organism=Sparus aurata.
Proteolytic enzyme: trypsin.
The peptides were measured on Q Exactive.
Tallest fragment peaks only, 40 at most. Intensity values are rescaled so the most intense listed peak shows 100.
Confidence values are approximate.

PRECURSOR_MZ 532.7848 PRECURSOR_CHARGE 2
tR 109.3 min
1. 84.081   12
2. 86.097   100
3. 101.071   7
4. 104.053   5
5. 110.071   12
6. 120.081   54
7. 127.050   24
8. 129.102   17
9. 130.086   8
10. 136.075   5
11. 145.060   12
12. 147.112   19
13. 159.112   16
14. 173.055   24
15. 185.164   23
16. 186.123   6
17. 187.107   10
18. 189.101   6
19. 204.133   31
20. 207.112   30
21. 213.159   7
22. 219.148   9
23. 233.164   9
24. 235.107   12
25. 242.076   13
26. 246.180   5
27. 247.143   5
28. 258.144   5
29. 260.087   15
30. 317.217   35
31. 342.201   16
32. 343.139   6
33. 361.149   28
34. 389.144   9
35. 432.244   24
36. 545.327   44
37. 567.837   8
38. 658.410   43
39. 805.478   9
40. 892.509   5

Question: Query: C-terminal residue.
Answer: The residue is lysine (K).

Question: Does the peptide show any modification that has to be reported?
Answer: Negative.

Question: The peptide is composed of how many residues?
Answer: 10 residues long.

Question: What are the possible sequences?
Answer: GDSFILDLGK
Est. probability: 99%

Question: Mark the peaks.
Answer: 86.097 Imm-L/I, 120.081 Imm-F, 545.327 y5, 658.410 y6, 317.217 y3, 204.133 y2, 207.112 int. SF-CO, 432.244 y4, 173.055 b2, 147.112 y1, 129.102 y1-H2O, 342.201 int. ILD, 260.087 b3, 242.076 b3-H2O, 235.107 int. SF, 84.081 Imm-K-NH3, 145.060 a2, 187.107 y2-NH3, 805.478 y7, 389.144 b4-H2O, 130.086 y1-NH3, 186.123 y2-H2O, 892.509 y8

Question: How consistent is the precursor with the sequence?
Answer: Theory gives m/z 532.7848; the error is then +0.1 ppm.

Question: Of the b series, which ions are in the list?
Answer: b2 and b3.

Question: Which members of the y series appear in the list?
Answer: y1, y2, y3, y4, y5, y6, y7 and y8.

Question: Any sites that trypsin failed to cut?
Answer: Zero missed sites.